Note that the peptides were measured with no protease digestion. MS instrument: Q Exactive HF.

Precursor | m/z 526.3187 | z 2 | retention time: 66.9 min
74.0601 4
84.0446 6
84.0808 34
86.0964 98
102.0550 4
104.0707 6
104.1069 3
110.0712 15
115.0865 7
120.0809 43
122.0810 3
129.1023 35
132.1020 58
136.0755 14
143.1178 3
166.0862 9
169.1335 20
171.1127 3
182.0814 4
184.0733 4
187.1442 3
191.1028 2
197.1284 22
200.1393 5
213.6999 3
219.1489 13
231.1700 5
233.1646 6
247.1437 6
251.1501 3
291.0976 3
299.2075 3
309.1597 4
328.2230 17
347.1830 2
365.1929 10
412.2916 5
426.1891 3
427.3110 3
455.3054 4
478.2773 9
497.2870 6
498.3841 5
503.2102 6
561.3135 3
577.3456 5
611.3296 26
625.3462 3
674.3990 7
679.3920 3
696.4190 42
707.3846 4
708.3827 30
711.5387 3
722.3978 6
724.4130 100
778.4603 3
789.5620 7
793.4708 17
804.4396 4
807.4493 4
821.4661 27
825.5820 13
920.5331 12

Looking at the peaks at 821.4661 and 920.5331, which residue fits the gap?
Subtraction gives 99.0670, which matches the residue mass of valine (V) (99.0684).

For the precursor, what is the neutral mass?
1050.623 Da, found by subtracting 1.00728 from the m/z and multiplying the difference by 2.

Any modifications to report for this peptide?
No.

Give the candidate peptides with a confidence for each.
- FVIHNLPVL [99%]

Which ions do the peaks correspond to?
86.0964 imm(L/I) | 110.0712 imm(H) | 120.0809 imm(F) | 132.1020 y1 | 169.1335 int PV-28 | 197.1284 int PV | 219.1489 a2 | 231.1700 y2 | 247.1437 b2 | 251.1501 int IH | 328.2230 y3 | 365.1929 int IHN | 478.2773 int IHNL | 497.2870 b4 | 611.3296 b5 | 696.4190 a6 | 707.3846 b6-17 | 724.4130 b6 | 793.4708 a7 | 804.4396 b7-17 | 821.4661 b7 | 920.5331 b8

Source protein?
Selenide, water dikinase 1 (SEPHS1, P49903, Homo sapiens), residues 288 to 296.

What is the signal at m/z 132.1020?
The signal at m/z 132.1020 is annotated y1: the last residue (L), charge 1+.